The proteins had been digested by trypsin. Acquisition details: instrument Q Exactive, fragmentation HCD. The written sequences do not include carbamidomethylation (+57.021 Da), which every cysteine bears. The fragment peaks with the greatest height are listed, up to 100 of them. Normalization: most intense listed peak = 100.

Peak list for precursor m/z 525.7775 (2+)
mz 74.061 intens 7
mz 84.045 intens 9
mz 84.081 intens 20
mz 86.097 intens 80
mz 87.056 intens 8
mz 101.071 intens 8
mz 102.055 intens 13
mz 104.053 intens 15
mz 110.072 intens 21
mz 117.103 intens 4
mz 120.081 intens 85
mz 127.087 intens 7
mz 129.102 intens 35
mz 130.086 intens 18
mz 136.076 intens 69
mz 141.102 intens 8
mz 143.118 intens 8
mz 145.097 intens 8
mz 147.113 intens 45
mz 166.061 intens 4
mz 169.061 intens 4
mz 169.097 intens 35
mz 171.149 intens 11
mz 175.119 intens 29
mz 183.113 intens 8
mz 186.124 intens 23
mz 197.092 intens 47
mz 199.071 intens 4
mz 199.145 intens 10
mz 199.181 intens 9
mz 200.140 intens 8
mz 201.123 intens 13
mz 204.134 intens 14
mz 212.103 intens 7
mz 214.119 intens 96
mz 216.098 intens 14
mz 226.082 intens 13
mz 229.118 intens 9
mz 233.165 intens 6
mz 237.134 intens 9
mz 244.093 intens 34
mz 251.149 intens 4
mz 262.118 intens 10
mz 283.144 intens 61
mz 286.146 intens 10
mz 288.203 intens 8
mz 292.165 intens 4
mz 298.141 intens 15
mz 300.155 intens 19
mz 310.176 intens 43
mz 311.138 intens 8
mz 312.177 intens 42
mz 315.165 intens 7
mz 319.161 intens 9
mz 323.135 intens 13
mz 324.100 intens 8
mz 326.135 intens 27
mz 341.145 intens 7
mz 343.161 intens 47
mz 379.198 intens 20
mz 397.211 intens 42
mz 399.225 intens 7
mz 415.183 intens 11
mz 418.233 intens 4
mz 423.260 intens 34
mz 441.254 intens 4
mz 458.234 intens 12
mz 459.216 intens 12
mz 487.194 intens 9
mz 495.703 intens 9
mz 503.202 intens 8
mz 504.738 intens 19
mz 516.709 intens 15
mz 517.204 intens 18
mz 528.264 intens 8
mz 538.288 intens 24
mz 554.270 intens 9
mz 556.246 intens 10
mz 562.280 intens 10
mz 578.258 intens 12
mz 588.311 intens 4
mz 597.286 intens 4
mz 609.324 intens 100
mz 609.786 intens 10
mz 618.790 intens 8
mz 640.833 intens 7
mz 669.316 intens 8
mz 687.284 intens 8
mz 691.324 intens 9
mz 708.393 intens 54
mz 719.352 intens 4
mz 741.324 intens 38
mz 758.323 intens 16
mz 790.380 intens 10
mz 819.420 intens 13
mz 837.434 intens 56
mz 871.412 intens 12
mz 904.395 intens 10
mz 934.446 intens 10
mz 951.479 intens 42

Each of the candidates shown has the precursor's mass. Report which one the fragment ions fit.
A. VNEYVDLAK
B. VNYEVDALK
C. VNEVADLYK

VNEVADLYK, listed as C. b and y ions matched: 6 for A, 4 for B and 10 for C.

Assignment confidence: 0.99
Labelled peaks:
y5 609.324
b2 214.119
immonium L/I 86.097
immonium Y 136.076
y7 837.434
y6 708.393
b3 343.161
b2-NH3 197.092
y1 147.113
y2 310.176
y8 951.479
y1-H2O 129.102
internal NE 244.093
y3 423.260
b3-NH3 326.135
y4 538.288
a2 186.124
immonium K-NH3 84.081
internal EVA 300.155
y1-NH3 130.086
internal NE-CO 216.098
internal NE-H2O 226.082
immonium E 102.055
y7-H2O 819.420
internal EV-CO 201.123
internal EVAD 415.183
y8-NH3 934.446
immonium E-H2O 84.045
internal EV 229.118
immonium N 87.056
internal VADL 399.225
a3 315.165
y2-H2O 292.165